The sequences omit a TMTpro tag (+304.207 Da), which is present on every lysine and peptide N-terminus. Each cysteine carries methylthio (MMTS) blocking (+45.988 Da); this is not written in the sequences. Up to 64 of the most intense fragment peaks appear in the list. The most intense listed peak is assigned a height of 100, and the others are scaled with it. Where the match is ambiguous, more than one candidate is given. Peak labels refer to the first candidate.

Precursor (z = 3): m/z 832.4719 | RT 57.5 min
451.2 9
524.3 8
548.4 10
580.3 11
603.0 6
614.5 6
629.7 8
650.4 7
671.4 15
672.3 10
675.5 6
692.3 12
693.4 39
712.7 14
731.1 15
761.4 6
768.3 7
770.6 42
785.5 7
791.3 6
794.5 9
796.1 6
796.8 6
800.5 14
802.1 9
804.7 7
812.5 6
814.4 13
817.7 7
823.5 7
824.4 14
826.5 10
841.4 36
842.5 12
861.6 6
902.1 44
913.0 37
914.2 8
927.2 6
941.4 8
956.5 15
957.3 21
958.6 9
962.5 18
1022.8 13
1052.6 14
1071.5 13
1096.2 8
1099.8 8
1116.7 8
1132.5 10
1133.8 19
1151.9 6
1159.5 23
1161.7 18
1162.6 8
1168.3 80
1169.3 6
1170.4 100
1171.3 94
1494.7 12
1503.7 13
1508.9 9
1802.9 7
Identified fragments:
- 451.2: y1 +K
- 614.5: y2 +Y
- 671.4: y3 +G
- 841.4: y5 +GI
- 956.5: y6 +D
- 1071.5: y7 +D
- 1503.7: y8 +K
- 1802.9: y11 +PAM
- 902.1: y11 2+
- 958.6: y12 2+ +I
- 1052.6: y14 2+ +ST
- 580.3: b3 +SST
- 693.4: b4 +I
- 861.6: b6 +PA
- 712.7: b8 2+ +MK
- 770.6: b9 2+ +D
- 913.0: b12 2+ +DGI
- 941.4: b13 2+ +G
- 1022.8: b14 2+ +Y
- 823.5: y5-H2O
- 824.4: y5-NH3
- 675.5: b4-H2O
- 761.4: b9-H2O 2+
- 826.5: precursor-H2O 3+
- 842.5: y5 13C
Likeliest peptide: SSTIPAMKDDGIGYK (almost certain)
Modifications: only the fixed ones
Molecular formula: C92[13C]21H186N20[15N]6O33S
Theoretical neutral mass: 2494.3923 Da
Intensity explained: 39%
Source protein: Transcriptional regulator Kaiso (ZBTB33, Q86T24)
Species: Homo sapiens
Observed mass: 2494.394 Da

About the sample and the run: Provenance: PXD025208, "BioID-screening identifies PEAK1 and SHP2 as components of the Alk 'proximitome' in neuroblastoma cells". The analysed material came from Homo sapiens. Proteins were cut into peptides with trypsin. Instrument = Orbitrap Fusion Lumos; fragmentation = CID. Expect fragment mass errors of up to 0.5 m/z.